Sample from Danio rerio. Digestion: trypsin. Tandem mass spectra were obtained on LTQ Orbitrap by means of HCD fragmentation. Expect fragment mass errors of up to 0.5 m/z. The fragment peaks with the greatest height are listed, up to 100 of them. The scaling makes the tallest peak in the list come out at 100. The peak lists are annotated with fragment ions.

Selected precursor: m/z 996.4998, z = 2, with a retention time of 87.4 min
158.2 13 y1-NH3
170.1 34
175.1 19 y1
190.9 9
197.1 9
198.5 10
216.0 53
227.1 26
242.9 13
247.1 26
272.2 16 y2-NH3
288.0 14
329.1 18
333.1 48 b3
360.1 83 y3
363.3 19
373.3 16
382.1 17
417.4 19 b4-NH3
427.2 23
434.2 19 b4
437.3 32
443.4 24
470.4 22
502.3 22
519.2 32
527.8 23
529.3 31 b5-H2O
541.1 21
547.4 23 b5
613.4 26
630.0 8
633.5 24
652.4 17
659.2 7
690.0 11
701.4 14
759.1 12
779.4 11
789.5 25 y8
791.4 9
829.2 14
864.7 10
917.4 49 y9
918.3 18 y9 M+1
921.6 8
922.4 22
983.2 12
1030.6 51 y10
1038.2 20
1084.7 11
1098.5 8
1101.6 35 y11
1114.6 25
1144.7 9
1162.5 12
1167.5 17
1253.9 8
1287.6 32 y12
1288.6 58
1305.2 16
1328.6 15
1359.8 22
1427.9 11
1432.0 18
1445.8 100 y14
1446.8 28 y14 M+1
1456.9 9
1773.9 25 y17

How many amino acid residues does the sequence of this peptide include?
A total of 19 residues.

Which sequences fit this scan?
AFNTISAWALQSGGLDANR
Match confidence: confident
Close rivals: none close

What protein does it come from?
Metalloreductase STEAP4 (steap4, F1Q9R5), residues 133 to 151.

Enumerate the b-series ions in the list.
b3, b4 and b5.